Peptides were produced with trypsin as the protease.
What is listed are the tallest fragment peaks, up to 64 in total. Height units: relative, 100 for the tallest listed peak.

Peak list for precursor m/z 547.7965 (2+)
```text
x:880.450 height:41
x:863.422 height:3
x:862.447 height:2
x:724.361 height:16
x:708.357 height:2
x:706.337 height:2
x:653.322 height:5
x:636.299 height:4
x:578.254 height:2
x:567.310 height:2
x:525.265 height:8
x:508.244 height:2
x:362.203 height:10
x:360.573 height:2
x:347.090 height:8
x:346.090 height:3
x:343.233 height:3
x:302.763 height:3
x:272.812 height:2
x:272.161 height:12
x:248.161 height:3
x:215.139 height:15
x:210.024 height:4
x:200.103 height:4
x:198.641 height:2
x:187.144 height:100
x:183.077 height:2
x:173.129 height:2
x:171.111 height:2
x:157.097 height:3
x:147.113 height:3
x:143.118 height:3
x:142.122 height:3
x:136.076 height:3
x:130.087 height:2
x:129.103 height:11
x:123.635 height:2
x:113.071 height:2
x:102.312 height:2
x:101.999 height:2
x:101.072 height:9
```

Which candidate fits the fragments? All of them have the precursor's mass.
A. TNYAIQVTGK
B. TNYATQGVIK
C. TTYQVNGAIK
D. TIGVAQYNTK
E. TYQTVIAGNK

TIGVAQYNTK, candidate D.

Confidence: 0.99
Matched peaks:
y1+	147.11
y2+	248.16
y3+	362.20
y4+	525.27
y5+	653.32
y6+	724.36
y8+	880.45
b2+	215.14
b3+	272.16
y1-H2O+	129.10
y1-NH3+	130.09
y4-NH3+	508.24
y5-NH3+	636.30
y8-H2O+	862.45
y8-NH3+	863.42
a2+	187.14
int IG-CO	143.12
int GV	157.10
int IG	171.11
int AQ	200.10
immonium Q	101.07
immonium Y	136.08